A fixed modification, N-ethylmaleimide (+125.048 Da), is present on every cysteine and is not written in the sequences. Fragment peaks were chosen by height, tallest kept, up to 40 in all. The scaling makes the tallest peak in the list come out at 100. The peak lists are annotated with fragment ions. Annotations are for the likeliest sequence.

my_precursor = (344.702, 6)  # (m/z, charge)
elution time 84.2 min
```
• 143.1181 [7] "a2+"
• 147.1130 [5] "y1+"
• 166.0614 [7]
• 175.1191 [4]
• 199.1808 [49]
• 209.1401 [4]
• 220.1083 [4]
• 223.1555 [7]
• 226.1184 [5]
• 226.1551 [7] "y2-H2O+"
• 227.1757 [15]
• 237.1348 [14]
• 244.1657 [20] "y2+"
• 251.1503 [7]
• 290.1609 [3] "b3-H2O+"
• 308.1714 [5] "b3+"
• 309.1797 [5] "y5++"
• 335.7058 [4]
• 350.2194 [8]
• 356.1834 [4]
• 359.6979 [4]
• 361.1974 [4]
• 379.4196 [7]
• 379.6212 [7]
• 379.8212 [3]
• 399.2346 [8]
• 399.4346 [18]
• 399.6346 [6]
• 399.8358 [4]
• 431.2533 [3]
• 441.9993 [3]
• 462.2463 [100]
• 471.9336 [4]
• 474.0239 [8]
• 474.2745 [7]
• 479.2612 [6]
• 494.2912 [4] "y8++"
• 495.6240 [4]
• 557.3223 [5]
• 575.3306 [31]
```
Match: AVHILDKEAVKEIHVHPK - 90%
Elemental formula: C94H155N27O25 | Monoisotopic mass: 2062.1687 Da | Share of listed intensity explained: 13% | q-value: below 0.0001 | Neutral mass: 2062.168 Da

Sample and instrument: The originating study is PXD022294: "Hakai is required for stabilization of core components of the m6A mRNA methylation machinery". The sample was obtained from Drosophila melanogaster. The study asks how the E3 ubiquitin ligase Hakai contributes to the m6A mRNA methyltransferase complex in Drosophila S2R+ cells. Proteome analyses compared Hakai-depleted cells with lacZ dsRNA control cells using SILAC forward and reverse label swaps, and label-free proteomes were acquired for control knockdowns. Conditions of this sample: strain: S2R+; material: cells; genotype: control knockdown (lacZ dsRNA). Protein digestion was performed with trypsin. Setup: Q Exactive Plus, HCD.